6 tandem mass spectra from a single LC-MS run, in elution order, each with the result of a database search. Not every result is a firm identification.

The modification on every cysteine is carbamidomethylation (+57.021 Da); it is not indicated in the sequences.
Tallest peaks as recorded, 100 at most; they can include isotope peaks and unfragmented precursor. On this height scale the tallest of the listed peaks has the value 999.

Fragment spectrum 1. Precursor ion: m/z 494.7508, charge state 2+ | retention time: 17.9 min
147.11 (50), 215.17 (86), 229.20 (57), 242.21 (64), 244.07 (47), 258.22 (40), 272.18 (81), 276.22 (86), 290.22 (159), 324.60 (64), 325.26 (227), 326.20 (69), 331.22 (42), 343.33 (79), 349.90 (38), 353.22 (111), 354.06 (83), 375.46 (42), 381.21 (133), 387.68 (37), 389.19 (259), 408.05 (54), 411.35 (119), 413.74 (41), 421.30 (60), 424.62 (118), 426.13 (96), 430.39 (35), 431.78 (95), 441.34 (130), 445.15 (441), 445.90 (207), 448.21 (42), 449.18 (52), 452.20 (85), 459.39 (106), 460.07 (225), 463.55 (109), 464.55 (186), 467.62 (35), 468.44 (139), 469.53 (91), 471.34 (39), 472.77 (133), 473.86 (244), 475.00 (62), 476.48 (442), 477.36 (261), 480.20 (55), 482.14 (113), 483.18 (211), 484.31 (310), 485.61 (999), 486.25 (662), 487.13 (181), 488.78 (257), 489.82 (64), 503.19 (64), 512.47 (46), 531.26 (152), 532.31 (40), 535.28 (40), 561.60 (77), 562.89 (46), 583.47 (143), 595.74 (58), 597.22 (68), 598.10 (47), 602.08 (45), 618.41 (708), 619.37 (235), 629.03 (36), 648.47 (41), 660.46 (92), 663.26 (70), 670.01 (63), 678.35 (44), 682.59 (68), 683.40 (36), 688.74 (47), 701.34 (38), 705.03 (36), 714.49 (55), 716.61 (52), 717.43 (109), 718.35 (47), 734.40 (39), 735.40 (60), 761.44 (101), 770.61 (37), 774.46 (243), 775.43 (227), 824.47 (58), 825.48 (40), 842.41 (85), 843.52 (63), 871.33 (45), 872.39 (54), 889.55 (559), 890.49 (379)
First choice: VN[Deamidated]GVDQVEK
Match confidence: 99%
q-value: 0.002
Precursor neutral mass: 987.487 Da
Residues the ladder does not order: D5-Q6
Peak identities: precursor-H2O^2 (485.61); y5 (618.41); y8 (889.55); y8^2 (445.15); y8+i (890.49); y7 (774.46); y5+i (619.37); b4-H2O (353.22); y6 (717.43); b2 (215.17); y2 (276.22); b8 (842.41); b3 (272.18); b6-NH3 (597.22); b8-H2O (824.47); y1 (147.11); y6+i (718.35); y3 (375.46); y2-H2O (258.22)

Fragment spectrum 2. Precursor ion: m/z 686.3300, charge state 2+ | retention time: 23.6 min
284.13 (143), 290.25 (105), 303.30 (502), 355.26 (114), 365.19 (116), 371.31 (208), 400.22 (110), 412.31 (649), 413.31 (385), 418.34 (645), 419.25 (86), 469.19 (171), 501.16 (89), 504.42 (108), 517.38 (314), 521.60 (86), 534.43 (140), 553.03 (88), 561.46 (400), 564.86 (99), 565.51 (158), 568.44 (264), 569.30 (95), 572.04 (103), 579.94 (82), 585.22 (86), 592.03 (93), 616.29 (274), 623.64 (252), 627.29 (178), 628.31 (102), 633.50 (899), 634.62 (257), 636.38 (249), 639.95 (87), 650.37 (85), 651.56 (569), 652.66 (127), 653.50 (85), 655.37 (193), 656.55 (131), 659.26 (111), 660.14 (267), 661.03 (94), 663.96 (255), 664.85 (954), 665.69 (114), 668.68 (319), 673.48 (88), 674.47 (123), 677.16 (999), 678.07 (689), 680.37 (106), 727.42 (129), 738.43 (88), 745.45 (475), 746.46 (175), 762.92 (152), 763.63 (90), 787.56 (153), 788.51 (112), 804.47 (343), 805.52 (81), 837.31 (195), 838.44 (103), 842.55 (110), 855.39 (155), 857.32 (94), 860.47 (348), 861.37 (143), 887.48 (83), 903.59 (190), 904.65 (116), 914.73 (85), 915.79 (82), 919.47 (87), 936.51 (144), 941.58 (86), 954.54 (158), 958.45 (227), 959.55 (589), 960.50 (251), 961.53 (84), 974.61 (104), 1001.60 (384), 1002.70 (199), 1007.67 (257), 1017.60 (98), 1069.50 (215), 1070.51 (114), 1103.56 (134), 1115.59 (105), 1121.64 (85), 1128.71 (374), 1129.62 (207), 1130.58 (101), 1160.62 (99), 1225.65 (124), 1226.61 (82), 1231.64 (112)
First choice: SYNFDEVVN[Deamidated]RK
Match confidence: 98%
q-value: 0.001
Precursor neutral mass: 1370.645 Da
Residues the ladder does not order: S1-Y2, E6-V7
Peak identities: precursor-H2O^2 (677.16); y3 (418.34); y2 (303.30); y6 (745.45); y9^2 (561.46); y7 (860.47); y4 (517.38); y8 (1007.67); b9 (1069.50); b5 (627.29); y6+i (746.46); b8 (954.54); b7 (855.39); b8-H2O (936.51); y7+i (861.37); y6-H2O (727.42); b10 (1225.65); b3 (365.19); b9+i (1070.51); y7-H2O (842.55); y3+i (419.25); y9 (1121.64); b10+i (1226.61)

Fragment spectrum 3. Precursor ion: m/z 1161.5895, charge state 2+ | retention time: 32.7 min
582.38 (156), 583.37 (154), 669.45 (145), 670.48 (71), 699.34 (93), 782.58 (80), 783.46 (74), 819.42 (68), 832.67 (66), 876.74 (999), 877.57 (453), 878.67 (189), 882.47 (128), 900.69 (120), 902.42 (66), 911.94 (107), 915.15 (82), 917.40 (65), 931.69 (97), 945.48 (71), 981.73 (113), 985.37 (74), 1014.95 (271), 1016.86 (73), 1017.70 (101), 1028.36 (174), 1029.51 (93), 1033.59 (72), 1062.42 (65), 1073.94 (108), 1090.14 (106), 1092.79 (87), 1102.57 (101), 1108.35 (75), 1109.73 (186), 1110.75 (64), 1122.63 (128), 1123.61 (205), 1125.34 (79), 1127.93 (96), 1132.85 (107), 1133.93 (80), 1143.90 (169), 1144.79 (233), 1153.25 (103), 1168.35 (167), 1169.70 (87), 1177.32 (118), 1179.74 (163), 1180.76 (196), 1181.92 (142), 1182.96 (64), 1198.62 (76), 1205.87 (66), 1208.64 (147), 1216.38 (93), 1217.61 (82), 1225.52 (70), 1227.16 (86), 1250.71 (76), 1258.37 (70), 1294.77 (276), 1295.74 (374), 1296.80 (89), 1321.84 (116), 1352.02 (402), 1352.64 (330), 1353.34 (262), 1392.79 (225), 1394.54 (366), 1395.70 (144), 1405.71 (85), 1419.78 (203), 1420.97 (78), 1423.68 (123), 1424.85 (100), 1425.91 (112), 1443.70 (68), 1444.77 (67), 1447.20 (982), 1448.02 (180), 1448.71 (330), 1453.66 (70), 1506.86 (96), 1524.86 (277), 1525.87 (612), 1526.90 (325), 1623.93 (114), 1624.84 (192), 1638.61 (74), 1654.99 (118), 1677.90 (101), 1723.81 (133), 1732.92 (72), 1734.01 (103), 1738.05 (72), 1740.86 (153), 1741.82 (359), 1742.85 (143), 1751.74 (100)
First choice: IEDDILVTEN[Deamidated]GPENLSPQIPK
Match confidence: 75%
Alternative assignments: IEDDILVTENGPEN[Deamidated]LSPQIPK (15%)
Same sequence; the site is what is uncertain.
Precursor neutral mass: 2321.164 Da
Peak identities for the leading candidate: y14 (1524.86); y12 (1294.77); y11 (1179.74); y5 (582.38); b16 (1740.86); y6 (669.45); b16-NH3 (1723.81); y10 (1122.63); y13 (1423.68); y15 (1623.93); y13+i (1424.85); y14-H2O (1506.86); b6 (699.34); y7 (782.58); y6+i (670.48)

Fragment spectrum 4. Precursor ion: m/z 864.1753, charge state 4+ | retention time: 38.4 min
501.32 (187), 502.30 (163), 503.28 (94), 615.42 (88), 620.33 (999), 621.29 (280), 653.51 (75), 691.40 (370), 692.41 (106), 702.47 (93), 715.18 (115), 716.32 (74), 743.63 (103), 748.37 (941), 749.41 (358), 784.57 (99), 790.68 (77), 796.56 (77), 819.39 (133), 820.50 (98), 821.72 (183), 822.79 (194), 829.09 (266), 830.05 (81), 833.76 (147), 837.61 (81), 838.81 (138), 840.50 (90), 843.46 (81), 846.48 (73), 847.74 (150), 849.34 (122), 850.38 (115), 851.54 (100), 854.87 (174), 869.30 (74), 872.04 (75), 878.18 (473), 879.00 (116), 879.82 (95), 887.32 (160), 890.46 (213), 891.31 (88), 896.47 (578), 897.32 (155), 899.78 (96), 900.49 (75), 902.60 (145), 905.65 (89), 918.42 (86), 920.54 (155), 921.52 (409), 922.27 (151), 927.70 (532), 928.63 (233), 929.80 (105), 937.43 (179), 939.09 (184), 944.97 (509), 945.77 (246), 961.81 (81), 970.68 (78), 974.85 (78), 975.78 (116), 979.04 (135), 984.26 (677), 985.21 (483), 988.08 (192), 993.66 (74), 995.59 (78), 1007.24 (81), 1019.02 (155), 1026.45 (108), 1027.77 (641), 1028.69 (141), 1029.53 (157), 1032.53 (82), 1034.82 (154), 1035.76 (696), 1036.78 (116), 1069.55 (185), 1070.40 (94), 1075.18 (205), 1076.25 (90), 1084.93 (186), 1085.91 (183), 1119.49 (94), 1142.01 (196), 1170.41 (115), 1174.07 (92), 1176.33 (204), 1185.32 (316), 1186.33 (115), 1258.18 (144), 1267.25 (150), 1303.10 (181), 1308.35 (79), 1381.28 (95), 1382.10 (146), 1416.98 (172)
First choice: DLETMNALVDPNKAEIVLSDISYTAGAPSSDSK as its M+2 isotope
Match confidence: 85%
Alternative assignments: DLETMNALVDPN[Deamidated]KAEIVLSDISYTAGAPSSDSK as its M+1 isotope (10%); DLETMN[Deamidated]ALVDPNKAEIVLSDISYTAGAPSSDSK as its M+1 isotope (5%)
A deamidated peptide is hard to tell from a heavier isotope of the unmodified one.
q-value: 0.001
Precursor neutral mass: 3452.672 Da (M+2 peak)
Residues the ladder does not order: D1-I16, D20-I21, P28-K33
Peak identities for the leading candidate: y6 (620.33); y8 (748.37); b18^2 (984.26); b19^2 (1027.77); b17^2 (927.70); b16^2 (878.18); y7 (691.40); y8+i (749.41); b22^2 (1185.32); y6+i (621.29); b27^2 (1416.98); y10 (920.54); y9 (819.39); y12 (1170.41); y7+i (692.41); b26^2 (1381.28); b24-H2O^2 (1308.35)

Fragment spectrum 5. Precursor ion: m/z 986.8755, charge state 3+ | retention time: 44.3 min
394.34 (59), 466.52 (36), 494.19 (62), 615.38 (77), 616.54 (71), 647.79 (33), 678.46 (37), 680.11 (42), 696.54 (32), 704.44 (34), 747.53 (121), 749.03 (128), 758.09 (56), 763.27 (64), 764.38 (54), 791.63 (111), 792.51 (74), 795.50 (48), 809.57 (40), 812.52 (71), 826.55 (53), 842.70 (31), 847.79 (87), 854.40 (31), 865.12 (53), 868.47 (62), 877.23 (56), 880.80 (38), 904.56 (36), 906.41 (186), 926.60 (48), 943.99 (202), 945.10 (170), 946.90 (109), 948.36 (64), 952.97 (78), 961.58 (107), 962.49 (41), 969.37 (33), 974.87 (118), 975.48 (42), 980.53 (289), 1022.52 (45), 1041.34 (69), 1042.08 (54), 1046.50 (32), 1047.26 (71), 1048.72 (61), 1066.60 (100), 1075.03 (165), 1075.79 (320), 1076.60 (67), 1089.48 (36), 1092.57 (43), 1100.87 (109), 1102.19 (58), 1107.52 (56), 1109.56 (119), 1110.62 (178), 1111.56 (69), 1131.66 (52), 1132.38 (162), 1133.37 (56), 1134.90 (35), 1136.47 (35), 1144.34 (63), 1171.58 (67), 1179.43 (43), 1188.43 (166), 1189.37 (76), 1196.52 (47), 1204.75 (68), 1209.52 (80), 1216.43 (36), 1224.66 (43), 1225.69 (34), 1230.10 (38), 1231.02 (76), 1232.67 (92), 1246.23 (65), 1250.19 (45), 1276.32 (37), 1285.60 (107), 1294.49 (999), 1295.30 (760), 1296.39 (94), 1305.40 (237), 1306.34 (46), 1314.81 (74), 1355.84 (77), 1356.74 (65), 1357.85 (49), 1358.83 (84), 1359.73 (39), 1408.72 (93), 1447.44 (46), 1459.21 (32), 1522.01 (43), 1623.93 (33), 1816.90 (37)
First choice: EIKPDIIGISGVLTLAIDSMKETSDALK as its M+1 isotope
Match confidence: 99%
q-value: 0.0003
Precursor neutral mass: 2957.605 Da (M+1 peak)
Residues the ladder does not order: E1-K3, P4-D5, G8-S10, G11-V12, L13-L15, A16-I17, M20-K21, E22-K28
Peak identities: y25^2 (1294.49); precursor-H2O^3 (980.53); b25-H2O^2 (1305.40); y23^2 (1188.43); y21^2 (1075.03); y10 (1109.56); b7-H2O (791.63); y18^2 (946.90); b9-H2O (961.58); y25-H2O^2 or y25-NH3^2 (1285.60); b10 (1066.60); y13 (1408.72); y7 (763.27); y16^2 (868.47); y22^2 (1131.66); y9 (1022.52); y10-NH3 (1092.57); y11 (1224.66); b7 (809.57); b6-H2O (678.46); y11+i (1225.69); b6 (696.54)

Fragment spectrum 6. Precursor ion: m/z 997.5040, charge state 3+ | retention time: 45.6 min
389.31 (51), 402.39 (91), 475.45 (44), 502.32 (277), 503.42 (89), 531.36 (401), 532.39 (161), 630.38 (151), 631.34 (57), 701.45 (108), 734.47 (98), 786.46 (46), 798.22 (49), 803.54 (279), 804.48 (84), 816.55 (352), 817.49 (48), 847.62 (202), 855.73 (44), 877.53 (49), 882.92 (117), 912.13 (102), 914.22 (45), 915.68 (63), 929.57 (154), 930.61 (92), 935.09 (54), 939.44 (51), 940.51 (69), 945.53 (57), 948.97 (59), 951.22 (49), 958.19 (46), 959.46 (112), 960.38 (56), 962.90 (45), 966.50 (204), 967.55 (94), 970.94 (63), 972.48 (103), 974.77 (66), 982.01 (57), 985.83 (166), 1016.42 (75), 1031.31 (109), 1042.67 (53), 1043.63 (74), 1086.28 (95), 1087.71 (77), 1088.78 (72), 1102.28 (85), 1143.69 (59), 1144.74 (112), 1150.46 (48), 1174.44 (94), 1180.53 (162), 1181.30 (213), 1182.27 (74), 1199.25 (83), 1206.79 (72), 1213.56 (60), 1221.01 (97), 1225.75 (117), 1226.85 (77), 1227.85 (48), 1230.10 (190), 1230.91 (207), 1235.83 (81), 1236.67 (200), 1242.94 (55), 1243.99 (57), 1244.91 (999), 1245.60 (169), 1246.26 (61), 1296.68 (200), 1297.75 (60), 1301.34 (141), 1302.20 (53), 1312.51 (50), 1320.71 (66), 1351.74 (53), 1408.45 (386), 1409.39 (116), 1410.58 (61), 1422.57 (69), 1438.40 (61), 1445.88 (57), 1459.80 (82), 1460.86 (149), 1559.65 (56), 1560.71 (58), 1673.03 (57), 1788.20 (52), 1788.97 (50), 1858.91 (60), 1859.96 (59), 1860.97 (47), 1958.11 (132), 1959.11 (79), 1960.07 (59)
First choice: FGAILPPDGLMIAYGDSQDVLDAVENLR as its M+1 isotope
Match confidence: 99%
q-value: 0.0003
Precursor neutral mass: 2989.490 Da (M+1 peak)
Residues the ladder does not order: F1-I4, P6-M11, G15-Q18, D19-V20
Peak identities: y23^2 (1244.91); y4 (531.36); b27^2 (1408.45); y7 or b16^2 (816.55); b5 (502.32); y15^2 (847.62); b13 (1296.68); b24^2 (1230.10); b23^2 (1180.53); y4+i (532.39); y8 (929.57); y5 (630.38); y24^2 (1301.34); y16^2 (882.92); b12 (1225.75); b20^2 (1031.31); y6 (701.45); b19-H2O^2 (972.48); y8+i (930.61); y3 (402.39); b5+i (503.42); b14 (1459.80); y23-H2O^2 (1235.83); b21^2 (1087.71); b12+i (1226.85); b13+i (1297.75); y10 (1143.69); y5+i (631.34); b26^2 (1351.74); b4 (389.31); y17^2 (939.44)

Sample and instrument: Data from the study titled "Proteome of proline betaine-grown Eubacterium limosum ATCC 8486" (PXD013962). Origin (species): Eubacterium limosum. Anaerobic cultures harvested at OD600 0.45; cryogrinding, RIPA and urea/thiourea lysis, TCA precipitation, trypsin digestion; 2D LC (high-pH C18, 8 fractions, then low-pH C18) on Orbitrap Fusion with CID/ETD ion-trap MS2. The sample: strain: ATCC 8486; material: cells; medium: defined medium with 50 mM proline betaine; treatment: growth substrate proline betaine. Proteolysis was carried out with trypsin. The spectra were recorded on Orbitrap Fusion. Low-resolution MS/MS; allow 0.5 m/z on fragment masses.